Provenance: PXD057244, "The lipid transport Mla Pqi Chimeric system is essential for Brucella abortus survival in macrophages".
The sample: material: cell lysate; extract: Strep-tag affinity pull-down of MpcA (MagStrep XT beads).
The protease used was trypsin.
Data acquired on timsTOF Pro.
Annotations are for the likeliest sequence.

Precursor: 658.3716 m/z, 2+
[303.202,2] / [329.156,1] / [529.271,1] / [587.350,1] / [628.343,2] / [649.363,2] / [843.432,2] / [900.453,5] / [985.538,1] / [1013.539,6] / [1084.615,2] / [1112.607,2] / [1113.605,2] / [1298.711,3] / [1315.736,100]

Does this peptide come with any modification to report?
No, nothing to report.

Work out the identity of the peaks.
303.202 → y3
587.350 → y7
329.156 → b3
529.271 → b5
628.343 → b6
843.432 → b9
900.453 → b10
1013.539 → b11
1112.607 → b12
985.538 → a11
1084.615 → a12
649.363 → parent-H2O++
1315.736 → parent
1113.605 → b12 iso1

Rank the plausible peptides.
RGDTVVTGGGIVGK (confident, 99%)